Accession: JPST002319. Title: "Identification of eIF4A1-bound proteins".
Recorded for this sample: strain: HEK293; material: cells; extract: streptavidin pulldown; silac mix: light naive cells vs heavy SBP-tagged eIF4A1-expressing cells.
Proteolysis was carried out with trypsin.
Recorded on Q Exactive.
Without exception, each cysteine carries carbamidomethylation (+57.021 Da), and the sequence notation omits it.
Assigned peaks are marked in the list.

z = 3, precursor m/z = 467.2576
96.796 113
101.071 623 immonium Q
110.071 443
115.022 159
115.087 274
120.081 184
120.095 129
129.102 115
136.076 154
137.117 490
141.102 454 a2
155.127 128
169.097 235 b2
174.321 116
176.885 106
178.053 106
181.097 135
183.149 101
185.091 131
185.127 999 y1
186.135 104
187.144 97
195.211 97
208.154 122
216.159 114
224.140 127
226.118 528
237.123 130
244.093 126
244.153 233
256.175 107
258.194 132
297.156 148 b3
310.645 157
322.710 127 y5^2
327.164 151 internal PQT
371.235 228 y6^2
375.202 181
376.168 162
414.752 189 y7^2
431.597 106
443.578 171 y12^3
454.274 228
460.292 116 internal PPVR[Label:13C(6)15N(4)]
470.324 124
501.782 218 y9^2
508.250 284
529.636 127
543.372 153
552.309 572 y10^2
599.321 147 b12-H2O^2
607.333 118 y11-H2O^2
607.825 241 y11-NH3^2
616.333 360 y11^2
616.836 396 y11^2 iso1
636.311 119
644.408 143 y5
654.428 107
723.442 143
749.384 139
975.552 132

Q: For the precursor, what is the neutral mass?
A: Subtract 1.00728 from the m/z and multiply the result by 3: 1398.751 Da.

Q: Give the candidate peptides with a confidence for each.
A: APQTSSSPPPVR[Label:13C(6)15N(4)]R[Label:13C(6)15N(4)] [0.99]